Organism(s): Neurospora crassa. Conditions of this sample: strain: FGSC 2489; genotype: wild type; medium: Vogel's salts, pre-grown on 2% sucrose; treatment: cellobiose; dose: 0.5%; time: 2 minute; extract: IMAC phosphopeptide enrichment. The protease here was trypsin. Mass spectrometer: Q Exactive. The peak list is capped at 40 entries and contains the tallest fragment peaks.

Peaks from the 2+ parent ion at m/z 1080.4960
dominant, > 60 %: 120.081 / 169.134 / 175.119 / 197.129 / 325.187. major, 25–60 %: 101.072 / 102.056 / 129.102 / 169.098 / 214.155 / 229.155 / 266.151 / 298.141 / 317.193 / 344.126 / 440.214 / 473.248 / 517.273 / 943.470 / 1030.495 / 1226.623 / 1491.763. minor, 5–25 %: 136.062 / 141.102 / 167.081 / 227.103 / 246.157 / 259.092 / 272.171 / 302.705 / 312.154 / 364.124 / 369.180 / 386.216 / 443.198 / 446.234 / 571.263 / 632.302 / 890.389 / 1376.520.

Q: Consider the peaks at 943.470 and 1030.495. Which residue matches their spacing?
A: The peaks are 87.025 apart, matching serine (S) with residue mass 87.032.

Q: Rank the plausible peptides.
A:
* MDPVQPVS(ph)PVSPLMESPNR: confident

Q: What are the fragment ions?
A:
101.072 → immonium Q
102.056 → immonium E
175.119 → y1
312.154 → int. DPV
325.187 → int. PVQ
344.126 → b3
386.216 → y3
440.214 → int. DPVQ
443.198 → b4
473.248 → y4
571.263 → b5
943.470 → y8
1030.495 → y9
1226.623 → y11
1491.763 → y14-98

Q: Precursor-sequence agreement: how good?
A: Error -0.8 ppm vs. calculated m/z 1080.4969.

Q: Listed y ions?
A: y1, y3, y4, y8, y9 and y11.

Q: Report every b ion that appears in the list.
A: b3, b4 and b5.

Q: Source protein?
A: Polarized growth protein Boi2 (NCU06648, Q7S7I3), residues 350 to 368.